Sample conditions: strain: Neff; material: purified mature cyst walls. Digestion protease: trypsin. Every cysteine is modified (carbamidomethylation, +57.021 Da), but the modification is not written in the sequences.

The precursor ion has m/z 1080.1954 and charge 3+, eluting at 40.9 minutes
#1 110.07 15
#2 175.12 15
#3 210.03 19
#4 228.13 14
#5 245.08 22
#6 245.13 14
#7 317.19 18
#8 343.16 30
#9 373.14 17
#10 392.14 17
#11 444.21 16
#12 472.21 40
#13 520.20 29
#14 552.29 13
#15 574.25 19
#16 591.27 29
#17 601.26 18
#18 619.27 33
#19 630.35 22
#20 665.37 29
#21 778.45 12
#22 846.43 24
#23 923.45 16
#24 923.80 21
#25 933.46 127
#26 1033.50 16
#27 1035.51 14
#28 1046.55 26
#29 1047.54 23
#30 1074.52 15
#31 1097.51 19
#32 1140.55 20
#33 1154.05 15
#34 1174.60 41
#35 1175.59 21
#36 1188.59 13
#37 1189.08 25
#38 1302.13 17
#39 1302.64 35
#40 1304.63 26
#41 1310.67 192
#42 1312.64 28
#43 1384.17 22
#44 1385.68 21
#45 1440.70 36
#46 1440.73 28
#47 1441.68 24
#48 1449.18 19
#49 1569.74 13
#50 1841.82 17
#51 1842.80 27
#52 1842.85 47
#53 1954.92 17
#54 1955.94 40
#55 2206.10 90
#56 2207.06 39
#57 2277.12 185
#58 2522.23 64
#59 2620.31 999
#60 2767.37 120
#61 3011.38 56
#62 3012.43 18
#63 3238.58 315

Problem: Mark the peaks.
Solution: y(1) (175.12), y(3) (317.19), y(6) (630.35), y(8) (846.43), y(9) (933.46), y(10) (1046.55), y(11) (1174.60), y(13) (1440.70), y(14) (1569.74), y(16) (1842.85), y(17) (1955.94), y(19) (2206.10), y(20) (2277.12), y(21)^2 (1188.59), y(23) (2620.31), y(23)^2 (1310.67), y(24) (2767.37), b(3) (228.13), b(4) (343.16), b(5) (472.21), b(6) (619.27), b(10) (1033.50), y(23)-NH3^2 (1302.13), b(6)-H2O (601.26), a(5) (444.21), a(6) (591.27), prec-NH3^3 (1074.52), prec (3238.58), int DE (245.08), int FP (245.13), int DEF (392.14), int PFVAH (552.29), int PFVAHL (665.37), Imm-H (110.07), y(21)^2 iso1 (1189.08), y(23)-NH3^2 iso1 (1302.64)

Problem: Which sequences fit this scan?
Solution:
  AGVDEFPFVAHLLSWEHEQISSEALEAAR | 0.99

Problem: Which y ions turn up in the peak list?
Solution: y1, y3, y6, y8, y9, y10, y11, y13, y14, y16, y17, y19, y20, y21, y23 and y24.

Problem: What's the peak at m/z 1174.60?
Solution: The peak at m/z 1174.60 is y(11): the last 11 residues (QISSEALEAAR), charge 1+.